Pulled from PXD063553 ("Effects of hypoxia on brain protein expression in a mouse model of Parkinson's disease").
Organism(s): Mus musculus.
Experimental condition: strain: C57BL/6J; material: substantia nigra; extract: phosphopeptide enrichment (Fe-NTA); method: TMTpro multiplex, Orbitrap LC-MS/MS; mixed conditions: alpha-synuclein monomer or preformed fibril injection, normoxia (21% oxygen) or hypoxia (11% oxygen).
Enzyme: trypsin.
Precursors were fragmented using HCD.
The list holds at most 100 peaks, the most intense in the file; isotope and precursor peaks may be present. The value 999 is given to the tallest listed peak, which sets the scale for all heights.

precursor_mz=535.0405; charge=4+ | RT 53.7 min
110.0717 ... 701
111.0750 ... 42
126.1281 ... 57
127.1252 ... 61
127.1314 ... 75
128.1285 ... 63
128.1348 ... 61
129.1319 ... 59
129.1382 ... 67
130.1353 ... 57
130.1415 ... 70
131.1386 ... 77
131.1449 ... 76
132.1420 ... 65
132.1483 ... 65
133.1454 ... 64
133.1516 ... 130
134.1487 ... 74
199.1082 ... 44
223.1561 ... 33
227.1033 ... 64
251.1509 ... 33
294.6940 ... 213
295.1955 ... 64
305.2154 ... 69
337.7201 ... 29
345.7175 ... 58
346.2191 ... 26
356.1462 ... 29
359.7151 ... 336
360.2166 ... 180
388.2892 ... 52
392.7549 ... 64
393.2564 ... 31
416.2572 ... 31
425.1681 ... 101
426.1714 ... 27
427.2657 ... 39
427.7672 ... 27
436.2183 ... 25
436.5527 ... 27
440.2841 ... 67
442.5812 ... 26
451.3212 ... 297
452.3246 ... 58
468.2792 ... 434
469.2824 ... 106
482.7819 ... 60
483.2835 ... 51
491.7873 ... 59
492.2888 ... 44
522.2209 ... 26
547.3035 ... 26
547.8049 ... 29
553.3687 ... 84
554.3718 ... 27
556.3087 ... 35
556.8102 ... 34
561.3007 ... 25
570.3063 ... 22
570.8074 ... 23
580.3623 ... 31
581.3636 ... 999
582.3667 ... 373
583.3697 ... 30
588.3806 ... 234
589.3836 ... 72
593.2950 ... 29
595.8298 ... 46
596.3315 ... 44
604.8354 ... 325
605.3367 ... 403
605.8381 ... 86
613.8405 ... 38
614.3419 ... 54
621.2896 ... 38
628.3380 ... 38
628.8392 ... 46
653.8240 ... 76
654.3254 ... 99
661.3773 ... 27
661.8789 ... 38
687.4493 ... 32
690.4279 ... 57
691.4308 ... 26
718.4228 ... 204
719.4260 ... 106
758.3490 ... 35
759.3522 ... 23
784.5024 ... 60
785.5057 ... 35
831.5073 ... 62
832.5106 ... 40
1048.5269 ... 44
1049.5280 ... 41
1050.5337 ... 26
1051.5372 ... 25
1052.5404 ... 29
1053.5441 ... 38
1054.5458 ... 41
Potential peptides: {"(+304.21)-YIHLPEES(+79.97)PVHK(+304.21)": 0.99}
Modifications: a TMTpro tag on the N-terminus, phosphorylation on S8 and a TMTpro tag on K12 | Elemental formula: C83[13C]14H152N19[15N]4O28P | Precursor mass error: +2.9 ppm | Matched intensity: 87% | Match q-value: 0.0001 | Protein match: Erythrocyte membrane protein band 4.1 like 1 (Epb41l1, E9PV14) | Residues: 1016-1027 | Neutral mass: 2136.133 Da
Peak identities: 451.3212 -> y1, 588.3806 -> y2, 294.6940 -> y2++, 687.4493 -> y3, 784.5024 -> y4, 392.7549 -> y4++, 653.8240 -> y8++, 436.2183 -> y8+++, 468.2792 -> b1, 581.3636 -> b2, 718.4228 -> b3, 359.7151 -> b3++, 831.5073 -> b4, 416.2572 -> b4++, 427.2657 -> y5-H3PO4++, 491.7873 -> y6-H3PO4++, 556.3087 -> y7-H3PO4++, 604.8354 -> y8-H3PO4++, 661.3773 -> y9-H3PO4++, 628.3380 -> b8-H3PO4++, 440.2841 -> a1, 553.3687 -> a2, 690.4279 -> a3, 199.1082 -> internal PE-CO, 223.1561 -> internal IH-CO, 227.1033 -> internal PE, 251.1509 -> internal IH, 356.1462 -> internal PEE, 110.0717 -> immonium H, 305.2154 -> tag ion, 126.1281 -> reporter, 127.1252 -> reporter, 127.1314 -> reporter, 128.1285 -> reporter, 128.1348 -> reporter, 129.1319 -> reporter, 129.1382 -> reporter, 130.1353 -> reporter, 130.1415 -> reporter, 131.1386 -> reporter, 131.1449 -> reporter, 132.1420 -> reporter, 132.1483 -> reporter, 133.1454 -> reporter, 133.1516 -> reporter, 134.1487 -> reporter, 111.0750 -> immonium H isotope, 295.1955 -> y2++ isotope, 360.2166 -> b3++ isotope, 393.2564 -> y4++ isotope, 427.7672 -> y5-H3PO4++ isotope, 436.5527 -> y8+++ isotope, 452.3246 -> y1 isotope, 469.2824 -> b1 isotope, 492.2888 -> y6-H3PO4++ isotope, 554.3718 -> a2 isotope, 556.8102 -> y7-H3PO4++ isotope, 582.3667 -> b2 isotope, 583.3697 -> b2 2nd isotope, 589.3836 -> y2 isotope, 605.3367 -> y8-H3PO4++ isotope, 605.8381 -> y8-H3PO4++ 2nd isotope, 628.8392 -> b8-H3PO4++ isotope, 654.3254 -> y8++ isotope, 661.8789 -> y9-H3PO4++ isotope, 691.4308 -> a3 isotope, 719.4260 -> b3 isotope, 785.5057 -> y4 isotope, 832.5106 -> b4 isotope